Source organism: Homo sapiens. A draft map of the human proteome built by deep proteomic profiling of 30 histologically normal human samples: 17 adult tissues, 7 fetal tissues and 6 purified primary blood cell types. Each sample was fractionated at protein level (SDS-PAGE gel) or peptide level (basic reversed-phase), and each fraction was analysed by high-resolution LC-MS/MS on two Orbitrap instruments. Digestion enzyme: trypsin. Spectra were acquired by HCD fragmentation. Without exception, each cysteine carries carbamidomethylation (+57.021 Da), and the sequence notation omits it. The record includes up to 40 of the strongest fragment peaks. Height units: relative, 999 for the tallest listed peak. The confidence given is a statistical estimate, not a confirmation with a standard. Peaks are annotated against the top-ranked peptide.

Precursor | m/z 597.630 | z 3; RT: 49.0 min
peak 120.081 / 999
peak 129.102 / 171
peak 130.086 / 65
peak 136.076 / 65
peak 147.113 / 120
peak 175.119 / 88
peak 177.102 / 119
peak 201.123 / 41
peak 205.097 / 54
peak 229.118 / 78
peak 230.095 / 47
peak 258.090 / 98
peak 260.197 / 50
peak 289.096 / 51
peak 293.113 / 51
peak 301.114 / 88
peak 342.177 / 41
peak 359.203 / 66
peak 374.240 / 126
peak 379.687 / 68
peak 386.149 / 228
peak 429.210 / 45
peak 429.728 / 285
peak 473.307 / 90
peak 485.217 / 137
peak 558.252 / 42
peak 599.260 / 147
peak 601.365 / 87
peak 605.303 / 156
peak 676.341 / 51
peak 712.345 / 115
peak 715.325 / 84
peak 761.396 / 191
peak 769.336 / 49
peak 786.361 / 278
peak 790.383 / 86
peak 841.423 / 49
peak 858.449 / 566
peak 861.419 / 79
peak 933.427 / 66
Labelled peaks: 147.11 y1 +K, 260.20 y2 +I, 374.24 y3 +N, 473.31 y4 +V, 601.37 y5 +Q, 761.40 y6 +C, 858.45 y7 +P, 429.73 y7++, 229.12 b2 +LD, 715.33 b6, 786.36 b7 +A, 933.43 b8 +F, 129.10 y1-H2O, 130.09 y1-NH3, 841.42 y7-NH3, 769.34 b7-NH3, 201.12 a2, 230.10 int. PC-CO, 258.09 int. PC, 289.10 int. CQ, 301.11 int. N(deam)NA, 342.18 int. QVN, 386.15 int. PCQ, 429.21 int. KN(deam)NA, 485.22 int. PCQV, 599.26 int. PCQVN, 712.35 int. PCQVNI, 120.08 immonium F
Suggested sequence: LDEKN(deam)NAFPCQVNIK
Chance of being right: 0.65
Competing matches: LDEKNN(deam)AFPCQVNIK (confidence 0.30)
The site of the modification is ambiguous.
Protein match: Anillin (ANLN, Q9NQW6)
Position in protein: 703-717
Species: Homo sapiens